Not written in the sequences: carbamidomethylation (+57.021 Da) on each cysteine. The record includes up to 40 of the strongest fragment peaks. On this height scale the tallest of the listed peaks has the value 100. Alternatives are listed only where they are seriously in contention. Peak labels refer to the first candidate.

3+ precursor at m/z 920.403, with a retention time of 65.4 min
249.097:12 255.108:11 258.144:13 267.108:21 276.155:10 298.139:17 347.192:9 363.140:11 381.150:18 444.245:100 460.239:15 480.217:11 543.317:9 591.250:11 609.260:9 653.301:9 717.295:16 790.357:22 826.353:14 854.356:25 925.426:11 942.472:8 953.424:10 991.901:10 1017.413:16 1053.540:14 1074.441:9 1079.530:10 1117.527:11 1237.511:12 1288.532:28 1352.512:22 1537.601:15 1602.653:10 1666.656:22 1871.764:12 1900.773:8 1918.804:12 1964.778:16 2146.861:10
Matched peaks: b2-NH3 = 255.11 | y2-H2O = 258.14 | y2 = 276.16 | PAE internal = 298.14 | y3 = 347.19 | y4 = 444.25 | y5 = 543.32 | b7-CH4SO = 653.30 | b7 = 717.30 | b8-CH4SO = 790.36 | b8 = 854.36 | y17 2+ = 953.42 | b18 2+ = 991.90 | b9 = 1017.41 | b10 = 1074.44 | b11 = 1237.51 | b12-CH4SO = 1288.53 | b12 = 1352.51 | b14 = 1537.60 | b15-CH4SO = 1602.65 | b15 = 1666.66 | b18-CH4SO = 1918.80 | b18-H2O = 1964.78
ID: DRPGGSM(+15.99)HYGYDGQETSQYAVPAEK, 98%
Modifications: oxidation on M7
Formula: C117H171N33O43S
Monoisotopic mass: 2758.1929 Da
Matched intensity: 67%
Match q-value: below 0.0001
Observed mass: 2758.187 Da
Probable co-eluting peptide: EHNVELPIM(+15.99)YHPTDK (2+), giving b2 = 267.11 | b3 = 381.15 | y4 = 460.24 | b4 = 480.22 | b5 = 609.26 | y9 = 1117.53

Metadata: Sample: Schistosoma mansoni. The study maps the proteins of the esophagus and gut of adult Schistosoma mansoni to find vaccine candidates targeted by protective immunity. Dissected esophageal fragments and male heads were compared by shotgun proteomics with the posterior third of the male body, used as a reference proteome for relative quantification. Sample conditions: material: male head; time: adult, 45 days after mouse infection; sex: male. The digesting enzyme was trypsin.